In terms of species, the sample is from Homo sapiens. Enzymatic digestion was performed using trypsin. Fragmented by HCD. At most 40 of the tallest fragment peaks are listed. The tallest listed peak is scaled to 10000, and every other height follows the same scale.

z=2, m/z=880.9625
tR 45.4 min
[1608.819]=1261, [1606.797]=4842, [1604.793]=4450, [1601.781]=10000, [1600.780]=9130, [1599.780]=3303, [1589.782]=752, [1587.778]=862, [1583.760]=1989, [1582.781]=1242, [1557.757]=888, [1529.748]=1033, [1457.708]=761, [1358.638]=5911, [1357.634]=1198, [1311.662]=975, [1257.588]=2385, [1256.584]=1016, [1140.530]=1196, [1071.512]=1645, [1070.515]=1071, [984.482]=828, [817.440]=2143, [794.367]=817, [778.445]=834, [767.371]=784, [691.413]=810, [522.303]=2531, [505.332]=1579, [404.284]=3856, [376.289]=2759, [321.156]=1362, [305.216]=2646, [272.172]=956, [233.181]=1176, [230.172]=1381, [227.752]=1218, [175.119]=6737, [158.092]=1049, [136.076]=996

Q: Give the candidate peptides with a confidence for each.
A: (tmtpro)-VTWSSGSTEAIYR 0.99

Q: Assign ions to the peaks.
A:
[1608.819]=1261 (n/a), [1606.797]=4842 (n/a), [1604.793]=4450 (n/a), [1601.781]=10000 (n/a), [1600.780]=9130 (n/a), [1599.780]=3303 (n/a), [1589.782]=752 (n/a), [1587.778]=862 (n/a), [1583.760]=1989 (n/a), [1582.781]=1242 (n/a), [1557.757]=888 (n/a), [1529.748]=1033 (n/a), [1457.708]=761 (n/a), [1358.638]=5911 (n/a), [1357.634]=1198 (y12), [1311.662]=975 (n/a), [1257.588]=2385 (n/a), [1256.584]=1016 (y11), [1140.530]=1196 (n/a), [1071.512]=1645 (n/a), [1070.515]=1071 (y10), [984.482]=828 (n/a), [817.440]=2143 (n/a), [794.367]=817 (n/a), [778.445]=834 (b4), [767.371]=784 (n/a), [691.413]=810 (b3), [522.303]=2531 (y4), [505.332]=1579 (b2), [404.284]=3856 (b1), [376.289]=2759 (a1), [321.156]=1362 (y2-NH3), [305.216]=2646 (whole tag), [272.172]=956 (n/a), [233.181]=1176 (n/a), [230.172]=1381 (n/a), [227.752]=1218 (n/a), [175.119]=6737 (y1), [158.092]=1049 (y1-NH3), [136.076]=996 (imm(Y))